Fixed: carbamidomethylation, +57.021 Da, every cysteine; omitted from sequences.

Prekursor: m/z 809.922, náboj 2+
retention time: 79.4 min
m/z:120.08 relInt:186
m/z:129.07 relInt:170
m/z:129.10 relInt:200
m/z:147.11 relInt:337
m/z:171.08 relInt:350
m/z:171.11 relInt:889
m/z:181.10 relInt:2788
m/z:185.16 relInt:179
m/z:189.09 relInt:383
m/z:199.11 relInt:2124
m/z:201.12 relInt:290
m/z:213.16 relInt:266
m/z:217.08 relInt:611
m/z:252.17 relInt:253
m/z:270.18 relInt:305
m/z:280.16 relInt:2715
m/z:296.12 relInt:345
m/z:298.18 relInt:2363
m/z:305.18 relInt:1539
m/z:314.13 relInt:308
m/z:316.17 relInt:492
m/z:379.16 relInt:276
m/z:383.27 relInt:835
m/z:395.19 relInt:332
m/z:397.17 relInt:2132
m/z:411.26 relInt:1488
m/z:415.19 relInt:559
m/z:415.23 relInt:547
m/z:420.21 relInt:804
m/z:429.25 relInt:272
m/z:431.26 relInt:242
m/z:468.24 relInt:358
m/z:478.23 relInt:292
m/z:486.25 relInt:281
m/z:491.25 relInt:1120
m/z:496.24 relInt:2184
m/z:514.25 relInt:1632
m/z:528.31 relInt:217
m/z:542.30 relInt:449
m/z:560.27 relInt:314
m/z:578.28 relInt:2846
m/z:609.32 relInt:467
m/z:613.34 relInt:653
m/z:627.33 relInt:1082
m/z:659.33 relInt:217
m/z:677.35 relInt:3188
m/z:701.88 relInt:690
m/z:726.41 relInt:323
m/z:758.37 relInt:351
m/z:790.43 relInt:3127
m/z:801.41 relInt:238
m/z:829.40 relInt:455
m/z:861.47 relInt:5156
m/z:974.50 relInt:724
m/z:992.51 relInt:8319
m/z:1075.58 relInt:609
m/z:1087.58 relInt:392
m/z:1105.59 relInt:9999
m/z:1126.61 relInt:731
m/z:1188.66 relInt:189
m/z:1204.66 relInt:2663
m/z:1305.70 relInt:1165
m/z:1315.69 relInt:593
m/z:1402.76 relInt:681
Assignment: TDPTVIMAIVSADGTK, 99%
Mods: none
Explained intensity: 91%
Backbone bonds with an ion: 13 of 15
Source protein: NAD(+) diphosphatase (SMACR_06704, A0A8S8ZWD5)
Residues: 289-304
Species: Sordaria macrospora
Measured neutral mass: 1617.829 Da
Marked peaks: 129.10: y1-18 | 147.11: y1 | 171.11: PT-28 internal | 181.10: PT-18 internal | 185.16: VI-28 internal | 189.09: a2 | 199.11: PT internal | 201.12: TV internal | 213.16: VI internal | 217.08: b2 | 280.16: PTV-18 internal | 296.12: b3-18 | 298.18: PTV internal | 305.18: y3 | 314.13: b3 | 316.17: IMA internal | 397.17: b4-18 | 411.26: PTVI internal | 415.19: b4 | 420.21: y4 | 429.25: IMAI internal | 486.25: a5 | 491.25: y5 | 496.24: b5-18 | 514.25: b5 | 542.30: PTVIM internal | 560.27: y6-18 | 578.28: y6 | 609.32: b6-18 | 613.34: PTVIMA internal | 627.33: b6 | 659.33: y7-18 | 677.35: y7 | 701.88: y14^2 | 758.37: b7 | 790.43: y8 | 801.41: precursor-17^2 | 829.40: b8 | 861.47: y9 | 974.50: y10-18 | 992.51: y10 | 1087.58: y11-18 | 1105.59: y11 | 1204.66: y12 | 1305.70: y13 | 1402.76: y14

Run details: Organism of origin: Sordaria macrospora. Protease for the digest: trypsin.